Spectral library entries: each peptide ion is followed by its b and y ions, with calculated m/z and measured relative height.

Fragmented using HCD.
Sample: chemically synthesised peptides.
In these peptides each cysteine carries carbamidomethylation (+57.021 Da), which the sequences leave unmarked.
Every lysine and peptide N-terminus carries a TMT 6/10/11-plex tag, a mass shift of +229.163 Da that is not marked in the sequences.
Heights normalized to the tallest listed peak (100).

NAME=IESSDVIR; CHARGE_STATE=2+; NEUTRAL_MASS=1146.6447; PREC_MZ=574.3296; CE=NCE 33
| mz | int (%) | ion |
| ----- | ----- | ----- |
| 175.119 | 58 | y1 |
| 288.203 | 3 | y2 |
| 343.254 | 18 | b1 |
| 387.271 | 87 | y3 |
| 472.297 | 16 | b2 |
| 502.298 | 2 | y4 |
| 559.329 | 10 | b3 |
| 589.330 | 2 | y5 |
| 646.361 | 3 | b4 |
| 676.362 | 15 | y6 |
| 761.388 | 100 | b5 |
| 805.405 | 21 | y7 |
| 860.456 | 45 | b6 |
| 973.540 | 23 | b7 |

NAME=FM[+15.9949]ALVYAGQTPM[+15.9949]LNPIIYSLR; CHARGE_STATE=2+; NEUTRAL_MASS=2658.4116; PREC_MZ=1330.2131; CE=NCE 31
| mz | int (%) | ion |
| ----- | ----- | ----- |
| 175.119 | 22 | y1 |
| 375.235 | 17 | y3 |
| 377.239 | 22 | b1 |
| 524.274 | 17 | b2 |
| 538.298 | 39 | y4 |
| 595.311 | 28 | b3 |
| 651.382 | 22 | y5 |
| 708.395 | 61 | b4 |
| 807.464 | 100 | b5 |
| 861.519 | 50 | y7 |
| 970.527 | 61 | b6 |
| 975.562 | 28 | y8 |
| 1041.564 | 67 | b7 |
| 1088.646 | 11 | y9 |
| 1098.586 | 22 | b8 |
| 1226.644 | 28 | b9 |
| 1327.692 | 56 | b10 |
| 1332.734 | 67 | y11 |
| 1433.782 | 28 | y12 |
| 1561.841 | 11 | y13 |
| 1618.862 | 39 | y14 |
| 1689.899 | 39 | y15 |
| 1852.963 | 39 | y16 |
| 1952.031 | 11 | y17 |

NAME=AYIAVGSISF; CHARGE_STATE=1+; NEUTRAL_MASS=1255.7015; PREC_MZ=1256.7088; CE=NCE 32
| mz | int (%) | ion |
| ----- | ----- | ----- |
| 253.118 | 1 | y2 |
| 301.207 | 16 | b1 |
| 464.271 | 49 | b2 |
| 577.355 | 61 | b3 |
| 648.392 | 100 | b4 |
| 747.460 | 53 | b5 |
| 804.482 | 27 | b6 |
| 891.514 | 40 | b7 |
| 1004.598 | 9 | b8 |
| 1091.630 | 9 | b9 |

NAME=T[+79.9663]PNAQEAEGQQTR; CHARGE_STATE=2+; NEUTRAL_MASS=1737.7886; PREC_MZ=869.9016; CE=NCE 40
| mz | int (%) | ion |
| ----- | ----- | ----- |
| 175.119 | 28 | y1 |
| 276.167 | 9 | y2 |
| 395.196 | 1 | y7++ |
| 404.225 | 8 | y3 |
| 411.184 | 74 | b1 |
| 532.284 | 3 | y4 |
| 589.305 | 63 | y5 |
| 622.280 | 5 | b3 |
| 664.813 | 5 | y12++ |
| 693.317 | 2 | b4 |
| 718.348 | 11 | y6 |
| 789.385 | 40 | y7 |
| 918.428 | 20 | y8 |
| 950.418 | 2 | b6 |
| 1021.455 | 2 | b7 |
| 1046.486 | 17 | y9 |
| 1117.523 | 23 | y10 |
| 1150.498 | 2 | b8 |
| 1231.566 | 17 | y11 |
| 1328.619 | 100 | y12 |

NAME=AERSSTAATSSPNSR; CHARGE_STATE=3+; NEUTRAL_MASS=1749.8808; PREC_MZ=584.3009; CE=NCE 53
| mz | int (%) | ion |
| ----- | ----- | ----- |
| 175.119 | 100 | y1 |
| 237.127 | 11 | y4++ |
| 262.151 | 20 | y2 |
| 293.679 | 27 | b3++ |
| 301.207 | 41 | b1 |
| 376.194 | 15 | y3 |
| 380.711 | 7 | b5++ |
| 430.250 | 52 | b2 |
| 431.235 | 18 | b6++ |
| 466.754 | 50 | b7++ |
| 473.247 | 54 | y4 |
| 502.272 | 28 | b8++ |
| 560.279 | 24 | y5 |
| 647.311 | 32 | y6 |
| 748.358 | 25 | y7 |
| 819.396 | 20 | y8 |
| 861.463 | 9 | b6 |
| 890.433 | 11 | y9 |

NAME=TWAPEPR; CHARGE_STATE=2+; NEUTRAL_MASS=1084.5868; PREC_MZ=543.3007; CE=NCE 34
| mz | int (%) | ion |
| ----- | ----- | ----- |
| 175.119 | 9 | y1 |
| 272.172 | 100 | y2 |
| 331.218 | 8 | b1 |
| 498.267 | 2 | y4 |
| 517.297 | 6 | b2 |
| 569.304 | 2 | y5 |
| 588.334 | 13 | b3 |
| 755.383 | 2 | y6 |
| 814.430 | 20 | b5 |

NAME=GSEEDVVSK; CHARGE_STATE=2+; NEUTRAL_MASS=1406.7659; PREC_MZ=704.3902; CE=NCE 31
| mz | int (%) | ion |
| ----- | ----- | ----- |
| 376.276 | 30 | y1 |
| 463.308 | 38 | y2 |
| 503.266 | 12 | b3 |
| 562.376 | 29 | y3 |
| 632.309 | 16 | b4 |
| 661.445 | 86 | y4 |
| 747.336 | 100 | b5 |
| 776.472 | 16 | y5 |
| 846.404 | 42 | b6 |
| 905.514 | 14 | y6 |
| 945.473 | 38 | b7 |
| 1032.505 | 11 | b8 |